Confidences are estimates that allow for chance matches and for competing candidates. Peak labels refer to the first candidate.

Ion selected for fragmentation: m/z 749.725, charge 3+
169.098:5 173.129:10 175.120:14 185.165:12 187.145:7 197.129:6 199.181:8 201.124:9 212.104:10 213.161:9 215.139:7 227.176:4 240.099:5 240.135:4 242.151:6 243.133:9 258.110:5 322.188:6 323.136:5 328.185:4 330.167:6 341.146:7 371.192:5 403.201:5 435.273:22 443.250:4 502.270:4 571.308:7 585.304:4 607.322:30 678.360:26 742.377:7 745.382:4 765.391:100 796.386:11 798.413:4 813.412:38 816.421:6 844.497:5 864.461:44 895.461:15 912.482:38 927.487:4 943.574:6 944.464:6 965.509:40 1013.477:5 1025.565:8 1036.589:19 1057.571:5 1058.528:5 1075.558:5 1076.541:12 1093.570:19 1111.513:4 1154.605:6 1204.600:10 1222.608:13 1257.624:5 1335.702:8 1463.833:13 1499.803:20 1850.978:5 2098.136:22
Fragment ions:
y1: 175.120
y2: 322.188
y3: 435.273
y5: 607.322
y6: 678.360
y7: 765.391
y8: 864.461
y9: 965.509
y10: 1093.570
y11: 1222.608
y12: 1335.702
b2: 213.161
b3: 328.185
b5: 571.308
b7: 742.377
b8: 813.412
b9: 912.482
b10: 1025.565
b11: 1154.605
y10-H2O: 1075.558
y10-NH3: 1076.541
y11-H2O: 1204.600
b8-NH3: 796.386
b9-NH3: 895.461
a2: 185.165
internal-TV-CO: 173.129
internal-TV: 201.124
internal-LE-CO: 215.139
internal-EQ-H2O: 240.099
internal-LE: 243.133
internal-EQ: 258.110
internal-LEQ: 371.192
Top hit: VLDKDGNAVLEQTVSAGDIFR
Match confidence: 99%
Monoisotopic mass: 2246.1543 Da; Share of listed intensity explained: 71%; Backbone bonds with an ion: 16 of 20; Species: Streptomyces rimosus; Observed mass: 2246.153 Da

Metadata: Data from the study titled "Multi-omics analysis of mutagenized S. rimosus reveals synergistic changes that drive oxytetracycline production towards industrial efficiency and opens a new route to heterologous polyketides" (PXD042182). Sample species: Streptomyces rimosus subsp. rimosus. Recorded for this sample: material: cells. The proteins had been digested by trypsin. Source instrument: Q Exactive HF. Peaks come from MaxQuant's processed lists, in which most multiply charged fragments are given as 1+.